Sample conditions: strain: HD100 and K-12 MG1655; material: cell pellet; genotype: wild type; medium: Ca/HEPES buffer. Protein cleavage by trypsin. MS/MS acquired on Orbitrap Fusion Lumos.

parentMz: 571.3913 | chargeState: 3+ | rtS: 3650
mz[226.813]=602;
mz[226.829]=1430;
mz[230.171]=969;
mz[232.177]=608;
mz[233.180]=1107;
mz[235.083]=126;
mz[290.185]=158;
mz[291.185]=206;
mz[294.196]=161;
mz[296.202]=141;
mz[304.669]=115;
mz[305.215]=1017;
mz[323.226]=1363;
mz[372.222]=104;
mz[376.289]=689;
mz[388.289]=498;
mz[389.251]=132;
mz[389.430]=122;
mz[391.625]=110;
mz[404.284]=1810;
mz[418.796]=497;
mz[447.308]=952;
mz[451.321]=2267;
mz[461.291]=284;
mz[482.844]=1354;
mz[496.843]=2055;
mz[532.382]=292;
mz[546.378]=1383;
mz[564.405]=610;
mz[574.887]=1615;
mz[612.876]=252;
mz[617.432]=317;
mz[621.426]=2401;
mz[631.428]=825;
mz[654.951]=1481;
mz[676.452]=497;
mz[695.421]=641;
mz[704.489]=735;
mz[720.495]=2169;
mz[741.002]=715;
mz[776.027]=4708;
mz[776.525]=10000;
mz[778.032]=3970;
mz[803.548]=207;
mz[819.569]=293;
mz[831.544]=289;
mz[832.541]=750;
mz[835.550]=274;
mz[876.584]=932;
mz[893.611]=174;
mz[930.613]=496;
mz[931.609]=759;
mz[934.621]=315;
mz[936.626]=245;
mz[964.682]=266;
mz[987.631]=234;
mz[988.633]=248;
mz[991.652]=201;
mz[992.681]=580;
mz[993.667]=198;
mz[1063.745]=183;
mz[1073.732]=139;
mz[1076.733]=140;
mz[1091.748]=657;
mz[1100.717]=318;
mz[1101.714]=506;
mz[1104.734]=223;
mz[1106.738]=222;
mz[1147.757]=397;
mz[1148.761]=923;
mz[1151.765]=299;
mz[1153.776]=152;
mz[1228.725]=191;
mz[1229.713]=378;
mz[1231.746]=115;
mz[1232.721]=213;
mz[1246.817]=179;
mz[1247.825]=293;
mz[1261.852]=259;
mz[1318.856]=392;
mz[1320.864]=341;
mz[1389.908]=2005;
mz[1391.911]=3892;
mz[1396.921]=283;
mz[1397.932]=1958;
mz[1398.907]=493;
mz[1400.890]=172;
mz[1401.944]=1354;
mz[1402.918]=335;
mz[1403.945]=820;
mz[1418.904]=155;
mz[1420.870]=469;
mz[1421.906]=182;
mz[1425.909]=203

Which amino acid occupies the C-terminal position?
K = lysine.

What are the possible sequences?
(tmtpro)-VK(tmtpro)GVVGIK(tmtpro)
Estimated probability: 99%
Other contenders: none

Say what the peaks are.
451.321 y1 | 564.405 y2 | 621.426 y3 | 720.495 y4 | 819.569 y5 | 876.584 y6 | 654.951 y7^2 | 404.284 b1 | 418.796 b2^2 | 893.611 b3 | 447.308 b3^2 | 992.681 b4 | 496.843 b4^2 | 1091.748 b5 | 546.378 b5^2 | 1148.761 b6 | 574.887 b6^2 | 1261.852 b7 | 631.428 b7^2 | 1073.732 b5-18 | 376.289 a1 | 964.682 a4 | 1063.745 a5 | 305.215 intact tag

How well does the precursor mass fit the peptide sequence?
The m/z should be 571.3920 in theory, so the error is -1.2 ppm.